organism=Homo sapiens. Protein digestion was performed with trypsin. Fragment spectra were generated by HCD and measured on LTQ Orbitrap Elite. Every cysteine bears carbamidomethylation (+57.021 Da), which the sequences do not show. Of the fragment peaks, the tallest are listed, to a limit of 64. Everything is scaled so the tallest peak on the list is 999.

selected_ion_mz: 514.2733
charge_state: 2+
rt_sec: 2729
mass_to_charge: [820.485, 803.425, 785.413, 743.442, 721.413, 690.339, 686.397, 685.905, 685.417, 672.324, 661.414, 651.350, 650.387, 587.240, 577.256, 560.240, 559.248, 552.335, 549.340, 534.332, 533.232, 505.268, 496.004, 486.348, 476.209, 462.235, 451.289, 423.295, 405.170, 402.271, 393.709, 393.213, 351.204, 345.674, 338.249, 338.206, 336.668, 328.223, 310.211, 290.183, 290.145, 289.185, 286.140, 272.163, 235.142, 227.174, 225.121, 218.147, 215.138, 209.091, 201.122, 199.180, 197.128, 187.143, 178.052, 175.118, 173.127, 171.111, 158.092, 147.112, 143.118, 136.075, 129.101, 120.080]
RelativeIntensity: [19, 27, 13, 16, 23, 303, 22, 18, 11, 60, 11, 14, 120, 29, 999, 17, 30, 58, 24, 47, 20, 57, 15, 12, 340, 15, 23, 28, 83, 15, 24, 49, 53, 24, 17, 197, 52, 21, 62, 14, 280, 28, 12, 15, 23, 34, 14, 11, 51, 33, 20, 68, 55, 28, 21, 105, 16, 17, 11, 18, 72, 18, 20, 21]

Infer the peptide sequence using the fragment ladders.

With m/z 514.2733 and charge 2+, the precursor has a neutral mass of 1026.532 Da.

y ions: C-terminus first, starting mass water plus a proton (19.018):
y1 175.118: +156.100 = R
y2 290.145: +115.027 = D
y3 405.170: +115.025 = D
y4 476.209: +71.039 = A
y5 577.256: +101.047 = T
y6 690.339: +113.083 = L/I
y7 803.425: +113.086 = L/I
From the end of the y ladder to the whole peptide (MH+): 224.11 = a gap, not read here

With a proton (1.007) as the starting point, the b ladder from the N-terminus reads:
b? 225.121: +224.114 = a gap, not read here
b? 338.206: +113.085 = L/I
b? 451.289: +113.083 = L/I
b? 552.335: +101.046 = T

Partial sequence: {224.114}LLTADDR. L is written for L/I.

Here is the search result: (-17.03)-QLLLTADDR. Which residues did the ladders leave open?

The gap of 224.114 is (-17.03)-QL, calculated 224.116.
Calculated mass 1026.535 Da; observed 1026.532 Da.

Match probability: 99%
Marked peaks: y1-NH3 at 158.09; y1 at 175.12; int(LT-CO) at 187.14; a2 at 197.13; int(LL-CO) at 199.18; int(LT) at 215.14; b2 at 225.12; int(LL) at 227.17; y2 at 290.15; a3 at 310.21; int(LLT) at 328.22; y6-H2O++ at 336.67; b3 at 338.21; y6++ at 345.67; y7-H2O++ at 393.21; y3 at 405.17; a4 at 423.30; b4 at 451.29; y4 at 476.21; precursor-H2O++ at 505.27; b5-H2O at 534.33; b5 at 552.34; y5-H2O at 559.25; y5 at 577.26; y6-H2O at 672.32; y6 at 690.34; y7-H2O at 785.41; y7 at 803.43